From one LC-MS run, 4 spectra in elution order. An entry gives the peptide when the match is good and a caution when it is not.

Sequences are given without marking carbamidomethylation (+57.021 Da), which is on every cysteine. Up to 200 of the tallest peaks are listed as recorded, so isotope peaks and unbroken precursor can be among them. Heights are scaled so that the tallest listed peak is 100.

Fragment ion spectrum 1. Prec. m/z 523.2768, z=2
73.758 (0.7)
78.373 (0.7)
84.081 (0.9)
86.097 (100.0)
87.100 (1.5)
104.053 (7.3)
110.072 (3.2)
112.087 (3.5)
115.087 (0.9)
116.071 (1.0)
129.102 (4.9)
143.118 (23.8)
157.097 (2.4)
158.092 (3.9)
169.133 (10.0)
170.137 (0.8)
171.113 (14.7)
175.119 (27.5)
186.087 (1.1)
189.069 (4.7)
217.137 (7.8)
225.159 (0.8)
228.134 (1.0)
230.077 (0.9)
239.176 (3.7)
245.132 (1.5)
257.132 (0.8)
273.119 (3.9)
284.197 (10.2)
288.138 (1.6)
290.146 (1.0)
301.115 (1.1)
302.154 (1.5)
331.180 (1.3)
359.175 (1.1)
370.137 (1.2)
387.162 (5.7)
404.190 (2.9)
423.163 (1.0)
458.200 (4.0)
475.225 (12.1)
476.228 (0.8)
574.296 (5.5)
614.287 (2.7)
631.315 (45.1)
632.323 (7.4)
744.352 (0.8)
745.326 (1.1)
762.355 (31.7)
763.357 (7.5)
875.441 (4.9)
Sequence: GLIMGVANN[+0.9840]R
Estimated confidence: secure
Alternatives: nothing close
Monoisotopic mass: 1044.5386 Da
Precursor mass error: +0.4 ppm
Share of listed intensity explained: 93%
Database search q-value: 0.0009
Peak assignments: 86.097 imm L/I, 87.100 imm L/I+i, 104.053 imm M, 112.087 imm R-NH3, 129.102 internal-GV-CO, 143.118 a2, 157.097 internal-GV, 158.092 y1-NH3, 171.113 b2, 175.119 y1, 186.087 internal-AN, 189.069 internal-MG, 217.137 internal-IM-CO, 228.134 internal-GVA, 230.077 internal-NN[+0.9840], 245.132 internal-IM, 273.119 y2-NH3, 284.197 b3, 288.138 internal-MGV, 290.146 y2, 301.115 internal-ANN[+0.9840], 302.154 internal-IMG, 359.175 internal-MGVA, 387.162 y3-NH3, 404.190 y3, 458.200 y4-NH3, 475.225 y4, 476.228 y4+i, 574.296 y5, 614.287 y6-NH3, 631.315 y6, 632.323 y6+i, 745.326 y7-NH3, 762.355 y7, 763.357 y7+i, 875.441 y8

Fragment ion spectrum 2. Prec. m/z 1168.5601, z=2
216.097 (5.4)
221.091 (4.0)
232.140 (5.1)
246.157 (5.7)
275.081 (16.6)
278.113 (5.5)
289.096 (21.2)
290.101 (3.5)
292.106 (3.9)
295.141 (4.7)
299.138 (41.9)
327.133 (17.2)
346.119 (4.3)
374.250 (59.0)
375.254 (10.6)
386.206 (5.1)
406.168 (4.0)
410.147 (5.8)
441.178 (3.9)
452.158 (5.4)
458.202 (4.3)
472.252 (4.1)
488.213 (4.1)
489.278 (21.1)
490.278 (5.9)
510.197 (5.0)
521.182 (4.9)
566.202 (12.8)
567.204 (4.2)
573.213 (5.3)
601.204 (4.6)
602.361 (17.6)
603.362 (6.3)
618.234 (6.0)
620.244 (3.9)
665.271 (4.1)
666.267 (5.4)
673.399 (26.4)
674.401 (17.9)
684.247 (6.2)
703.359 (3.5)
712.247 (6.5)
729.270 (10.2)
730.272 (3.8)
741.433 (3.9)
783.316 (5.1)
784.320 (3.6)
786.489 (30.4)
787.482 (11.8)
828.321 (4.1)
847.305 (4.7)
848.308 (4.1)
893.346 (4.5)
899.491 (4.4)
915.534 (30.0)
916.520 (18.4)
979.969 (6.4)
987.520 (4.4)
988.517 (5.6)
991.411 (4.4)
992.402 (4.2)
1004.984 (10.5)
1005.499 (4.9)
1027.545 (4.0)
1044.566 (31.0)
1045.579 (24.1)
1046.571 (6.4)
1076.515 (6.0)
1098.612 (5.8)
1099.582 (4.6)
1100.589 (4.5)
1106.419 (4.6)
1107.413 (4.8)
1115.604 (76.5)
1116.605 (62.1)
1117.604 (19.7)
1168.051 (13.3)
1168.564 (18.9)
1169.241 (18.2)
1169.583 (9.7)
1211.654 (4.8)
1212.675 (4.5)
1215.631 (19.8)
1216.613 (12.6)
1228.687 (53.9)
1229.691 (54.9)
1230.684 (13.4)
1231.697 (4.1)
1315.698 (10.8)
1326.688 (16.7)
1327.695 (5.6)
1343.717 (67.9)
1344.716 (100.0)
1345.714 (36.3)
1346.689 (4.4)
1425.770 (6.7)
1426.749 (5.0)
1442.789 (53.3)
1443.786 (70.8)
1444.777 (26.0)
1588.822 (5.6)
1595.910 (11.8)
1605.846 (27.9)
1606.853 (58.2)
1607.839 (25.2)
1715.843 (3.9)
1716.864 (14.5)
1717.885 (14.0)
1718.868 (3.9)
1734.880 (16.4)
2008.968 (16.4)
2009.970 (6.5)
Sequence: YYGGCQYVDIAEQ[+0.9840]LAIDRAK picked at isotope +2
Estimated confidence: probable
Alternatives: nothing close
Monoisotopic mass: 2333.0998 Da
Share of listed intensity explained: 72%
Protein: Serine hydroxymethyltransferase (glyA, A0A1I7NFB8)
Location: 75-94
Peak assignments: 221.091 internal-YG, 275.081 internal-GGC, 278.113 internal-YGG, 289.096 internal-CQ, 290.101 internal-CQ+i, 299.138 a2, 327.133 b2, 346.119 internal-GCQ, 374.250 y3, 375.254 y3+i, 441.178 b4, 452.158 internal-CQY, 472.252 y4-NH3, 489.278 y4, 490.278 y4+i, 573.213 a5, 601.204 b5, 602.361 y5, 603.362 y5+i, 673.399 y6, 674.401 y6+i, 712.247 b6-NH3, 729.270 b6, 730.272 b6+i, 786.489 y7, 915.534 y8, 1027.545 y9-NH3, 1044.566 y9, 1106.419 b9, 1107.413 b9+i, 1115.604 y10, 1116.605 y10+i, 1117.604 y10+2i, 1211.654 y11-NH3, 1228.687 y11, 1229.691 y11+i, 1230.684 y11+2i, 1231.697 y11+3i, 1326.688 y12-NH3, 1327.695 y12-NH3+i, 1343.717 y12, 1344.716 y12+i, 1345.714 y12+2i, 1425.770 y13-NH3, 1442.789 y13, 1443.786 y13+i, 1444.777 y13+2i, 1588.822 y14-NH3, 1605.846 y14, 1606.853 y14+i, 1716.864 y15-NH3

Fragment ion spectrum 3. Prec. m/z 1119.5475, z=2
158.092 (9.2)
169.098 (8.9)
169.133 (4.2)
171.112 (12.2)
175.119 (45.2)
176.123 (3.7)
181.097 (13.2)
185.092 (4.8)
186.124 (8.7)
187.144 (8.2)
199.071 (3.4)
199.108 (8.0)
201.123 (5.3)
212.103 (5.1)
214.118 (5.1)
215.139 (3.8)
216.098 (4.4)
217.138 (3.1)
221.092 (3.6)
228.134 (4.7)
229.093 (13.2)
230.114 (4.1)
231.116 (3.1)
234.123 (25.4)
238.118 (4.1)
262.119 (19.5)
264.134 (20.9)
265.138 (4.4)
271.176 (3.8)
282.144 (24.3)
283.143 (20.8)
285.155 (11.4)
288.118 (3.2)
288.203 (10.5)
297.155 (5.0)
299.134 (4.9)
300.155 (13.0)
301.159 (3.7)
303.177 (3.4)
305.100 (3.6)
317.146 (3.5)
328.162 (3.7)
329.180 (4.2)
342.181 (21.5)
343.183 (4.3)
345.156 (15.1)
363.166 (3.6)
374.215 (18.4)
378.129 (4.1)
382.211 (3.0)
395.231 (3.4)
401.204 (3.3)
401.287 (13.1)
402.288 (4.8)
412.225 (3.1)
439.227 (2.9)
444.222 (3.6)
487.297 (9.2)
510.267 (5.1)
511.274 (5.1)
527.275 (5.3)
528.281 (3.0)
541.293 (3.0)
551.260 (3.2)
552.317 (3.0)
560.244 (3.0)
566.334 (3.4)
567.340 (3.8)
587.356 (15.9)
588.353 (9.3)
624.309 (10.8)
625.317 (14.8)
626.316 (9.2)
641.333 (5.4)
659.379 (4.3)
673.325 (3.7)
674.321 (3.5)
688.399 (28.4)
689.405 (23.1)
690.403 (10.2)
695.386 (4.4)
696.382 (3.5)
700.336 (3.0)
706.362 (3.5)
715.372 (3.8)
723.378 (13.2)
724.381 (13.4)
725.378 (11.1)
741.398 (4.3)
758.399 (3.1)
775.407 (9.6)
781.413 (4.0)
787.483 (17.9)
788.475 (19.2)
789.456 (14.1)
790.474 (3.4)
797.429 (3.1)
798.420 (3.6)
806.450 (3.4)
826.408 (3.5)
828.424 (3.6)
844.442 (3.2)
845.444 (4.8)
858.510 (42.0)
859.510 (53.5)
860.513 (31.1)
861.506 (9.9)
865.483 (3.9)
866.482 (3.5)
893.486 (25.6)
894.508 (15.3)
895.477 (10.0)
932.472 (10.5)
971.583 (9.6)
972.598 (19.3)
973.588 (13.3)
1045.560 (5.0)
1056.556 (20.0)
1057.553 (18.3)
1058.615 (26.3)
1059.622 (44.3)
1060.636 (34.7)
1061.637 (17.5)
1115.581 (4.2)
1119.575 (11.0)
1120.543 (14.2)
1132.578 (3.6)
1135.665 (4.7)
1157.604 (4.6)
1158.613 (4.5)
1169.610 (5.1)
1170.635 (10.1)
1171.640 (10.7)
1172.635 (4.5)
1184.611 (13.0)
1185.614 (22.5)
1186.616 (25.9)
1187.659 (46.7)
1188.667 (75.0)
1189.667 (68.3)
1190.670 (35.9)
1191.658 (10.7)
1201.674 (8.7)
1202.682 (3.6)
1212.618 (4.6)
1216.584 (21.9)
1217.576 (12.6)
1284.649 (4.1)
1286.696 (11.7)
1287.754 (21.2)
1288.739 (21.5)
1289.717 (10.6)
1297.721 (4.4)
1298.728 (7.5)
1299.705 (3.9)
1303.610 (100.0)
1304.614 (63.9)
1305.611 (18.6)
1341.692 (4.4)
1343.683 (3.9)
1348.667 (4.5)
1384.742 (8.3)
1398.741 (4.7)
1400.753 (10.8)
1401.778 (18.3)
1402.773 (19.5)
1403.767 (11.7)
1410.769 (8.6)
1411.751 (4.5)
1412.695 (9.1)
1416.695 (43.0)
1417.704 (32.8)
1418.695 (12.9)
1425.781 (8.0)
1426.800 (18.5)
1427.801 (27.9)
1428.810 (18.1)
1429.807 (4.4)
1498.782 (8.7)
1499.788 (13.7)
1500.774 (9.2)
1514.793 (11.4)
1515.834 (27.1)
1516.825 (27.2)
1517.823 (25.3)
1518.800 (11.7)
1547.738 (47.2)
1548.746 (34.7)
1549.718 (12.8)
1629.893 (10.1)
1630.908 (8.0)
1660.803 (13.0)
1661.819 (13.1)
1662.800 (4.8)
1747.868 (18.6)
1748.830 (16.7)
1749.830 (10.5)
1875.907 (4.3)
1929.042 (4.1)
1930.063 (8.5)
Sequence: NFTQSM[+15.9949]LISCFSFTALAQR
Estimated confidence: uncertain
Alternatives: nothing close
Peak assignments: 158.092 y1-NH3, 175.119 y1, 176.123 y1+i, 234.123 a2, 262.119 b2, 303.177 y2, 345.156 b3-H2O, 363.166 b3, 374.215 y3, 487.297 y4, 560.244 b5-H2O, 659.379 y6, 806.450 y7, 893.486 y8, 1875.907 y16

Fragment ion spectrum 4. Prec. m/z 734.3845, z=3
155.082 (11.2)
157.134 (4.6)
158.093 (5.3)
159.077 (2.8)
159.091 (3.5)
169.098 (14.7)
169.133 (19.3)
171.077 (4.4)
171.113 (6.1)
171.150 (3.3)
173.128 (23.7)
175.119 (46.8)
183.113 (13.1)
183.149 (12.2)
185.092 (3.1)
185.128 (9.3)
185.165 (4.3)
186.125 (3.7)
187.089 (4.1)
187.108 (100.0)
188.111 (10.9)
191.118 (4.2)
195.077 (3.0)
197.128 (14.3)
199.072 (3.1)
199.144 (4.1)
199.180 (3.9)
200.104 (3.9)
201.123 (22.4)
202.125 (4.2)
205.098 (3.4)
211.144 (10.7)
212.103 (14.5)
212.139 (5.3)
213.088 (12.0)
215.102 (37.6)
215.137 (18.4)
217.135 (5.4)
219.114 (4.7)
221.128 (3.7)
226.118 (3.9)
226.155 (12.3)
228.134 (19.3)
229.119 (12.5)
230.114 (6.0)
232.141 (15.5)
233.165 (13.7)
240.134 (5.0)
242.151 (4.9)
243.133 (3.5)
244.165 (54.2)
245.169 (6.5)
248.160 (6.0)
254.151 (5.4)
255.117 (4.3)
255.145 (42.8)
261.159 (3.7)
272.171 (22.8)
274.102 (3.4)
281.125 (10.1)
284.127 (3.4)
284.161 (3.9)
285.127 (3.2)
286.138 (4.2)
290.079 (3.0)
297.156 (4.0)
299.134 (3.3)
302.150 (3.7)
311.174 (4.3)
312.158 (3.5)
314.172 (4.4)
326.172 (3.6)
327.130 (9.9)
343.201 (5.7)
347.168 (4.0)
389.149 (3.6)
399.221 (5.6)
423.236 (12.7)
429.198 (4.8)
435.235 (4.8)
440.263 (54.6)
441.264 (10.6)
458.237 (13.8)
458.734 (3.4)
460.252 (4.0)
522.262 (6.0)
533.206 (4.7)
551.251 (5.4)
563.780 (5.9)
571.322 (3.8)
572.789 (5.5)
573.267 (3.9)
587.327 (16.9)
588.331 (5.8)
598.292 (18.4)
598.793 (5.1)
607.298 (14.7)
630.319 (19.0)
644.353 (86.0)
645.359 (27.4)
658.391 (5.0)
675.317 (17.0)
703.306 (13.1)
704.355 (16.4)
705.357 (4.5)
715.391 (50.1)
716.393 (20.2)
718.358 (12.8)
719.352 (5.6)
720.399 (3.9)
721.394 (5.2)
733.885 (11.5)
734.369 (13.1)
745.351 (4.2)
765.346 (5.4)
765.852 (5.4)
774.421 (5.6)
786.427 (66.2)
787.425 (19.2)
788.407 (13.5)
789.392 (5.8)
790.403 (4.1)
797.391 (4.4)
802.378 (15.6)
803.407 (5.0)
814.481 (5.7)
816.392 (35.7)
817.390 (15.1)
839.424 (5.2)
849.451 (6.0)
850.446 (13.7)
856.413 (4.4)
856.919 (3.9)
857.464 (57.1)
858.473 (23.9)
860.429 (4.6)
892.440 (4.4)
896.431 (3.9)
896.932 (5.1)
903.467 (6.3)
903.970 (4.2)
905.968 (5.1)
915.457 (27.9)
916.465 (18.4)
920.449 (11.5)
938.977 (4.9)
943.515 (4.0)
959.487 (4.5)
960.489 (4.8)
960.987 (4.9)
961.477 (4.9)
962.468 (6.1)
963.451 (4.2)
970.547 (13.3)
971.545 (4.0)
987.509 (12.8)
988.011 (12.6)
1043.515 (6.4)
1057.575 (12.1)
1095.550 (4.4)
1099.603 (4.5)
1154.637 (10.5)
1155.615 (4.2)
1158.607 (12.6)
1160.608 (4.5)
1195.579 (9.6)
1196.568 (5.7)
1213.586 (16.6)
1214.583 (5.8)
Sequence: IEGCIEVVEAGVEGVVVIDGR picked at isotope +2
Estimated confidence: uncertain
Alternatives: nothing close
Peak assignments: 158.093 y1-NH3, 175.119 y1, 215.137 a2, 232.141 y2, 243.133 b2, 347.168 y3, 460.252 y4, 573.267 b5, 658.391 y6, 814.481 y8, 943.515 y9, 1099.603 y11

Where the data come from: The analysed material came from Hyphomicrobium sp. MC8b. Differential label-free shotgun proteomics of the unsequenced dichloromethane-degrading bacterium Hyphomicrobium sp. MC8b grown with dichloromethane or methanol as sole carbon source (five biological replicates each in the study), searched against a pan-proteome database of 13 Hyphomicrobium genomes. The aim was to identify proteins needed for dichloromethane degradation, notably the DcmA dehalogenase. The sample: strain: MC8b; material: cells; medium: mineral minimal medium; time: exponential phase; genome: PRJEB40967. Proteolysis: trypsin. The instrument in this experiment was Q Exactive HF.